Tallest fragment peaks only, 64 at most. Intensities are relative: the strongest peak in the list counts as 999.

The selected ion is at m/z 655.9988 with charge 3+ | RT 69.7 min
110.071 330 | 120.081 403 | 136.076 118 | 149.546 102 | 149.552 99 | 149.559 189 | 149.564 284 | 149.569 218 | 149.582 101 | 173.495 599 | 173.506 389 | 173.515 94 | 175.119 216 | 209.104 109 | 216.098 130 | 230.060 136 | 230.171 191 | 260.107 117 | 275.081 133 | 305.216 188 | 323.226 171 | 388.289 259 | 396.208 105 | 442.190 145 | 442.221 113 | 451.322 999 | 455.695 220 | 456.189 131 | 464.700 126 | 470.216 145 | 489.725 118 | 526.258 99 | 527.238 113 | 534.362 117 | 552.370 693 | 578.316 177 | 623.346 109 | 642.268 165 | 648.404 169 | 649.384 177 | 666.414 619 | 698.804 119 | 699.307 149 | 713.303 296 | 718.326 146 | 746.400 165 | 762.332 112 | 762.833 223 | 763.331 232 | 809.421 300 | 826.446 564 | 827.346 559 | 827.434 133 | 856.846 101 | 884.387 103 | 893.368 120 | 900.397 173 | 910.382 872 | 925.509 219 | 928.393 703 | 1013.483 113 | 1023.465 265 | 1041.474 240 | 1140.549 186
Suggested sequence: FNAHGDANTIVC(cam)NTK(tmtpro) 0.99
Modified residues: carbamidomethylation on C12 and a TMTpro tag on K15
Molecular formula: C77[13C]7H133N23[15N]2O27S
Calculated monoisotopic mass: 1964.9699 Da
Explained intensity: 65%
Cleavages seen: 11 of 14
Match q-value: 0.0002
Species: Mus musculus
Identified fragments:
| m/z | ion |
|---|---|
| 451.322 | y1 |
| 910.382 | b9-18 |
| 928.393 | b9 |
| 552.370 | y2 |
| 666.414 | y3 |
| 826.446 | y4 |
| 827.346 | b8 |
| 120.081 | imm. F |
| 110.071 | imm. H |
| 809.421 | y4-17 |
| 713.303 | b7 |
| 1023.465 | b10-18 |
| 1041.474 | b10 |
| 455.695 | b9-18^2 |
| 925.509 | y5 |
| 305.216 | tag ion |
| 1140.549 | b11 |
| 649.384 | y3-17 |
| 900.397 | a9 |
| 648.404 | y3-18 |
| 642.268 | b6 |
| 699.307 | b13-17^2 |
| 470.216 | b4 |
| 275.081 | int. C(cam)N |
| 456.189 | b9-17^2 |
| 216.098 | int. NT |
| 464.700 | b9^2 |
| 698.804 | b13-18^2 |
| 534.362 | y2-18 |
| 260.107 | int. VC(cam) |
| 442.221 | a4 |
| 527.238 | b5 |
| 1013.483 | a10 |
| 209.104 | int. AH |

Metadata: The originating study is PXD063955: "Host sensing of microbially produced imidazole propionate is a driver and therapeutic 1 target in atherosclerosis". organism=Mus musculus. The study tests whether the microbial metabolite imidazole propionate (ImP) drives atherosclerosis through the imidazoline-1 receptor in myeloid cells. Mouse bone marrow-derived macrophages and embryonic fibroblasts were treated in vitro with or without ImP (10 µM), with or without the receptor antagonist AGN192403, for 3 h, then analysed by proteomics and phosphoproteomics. The digest was prepared with trypsin. Fragmentation was carried out by HCD, with Orbitrap Fusion as the instrument.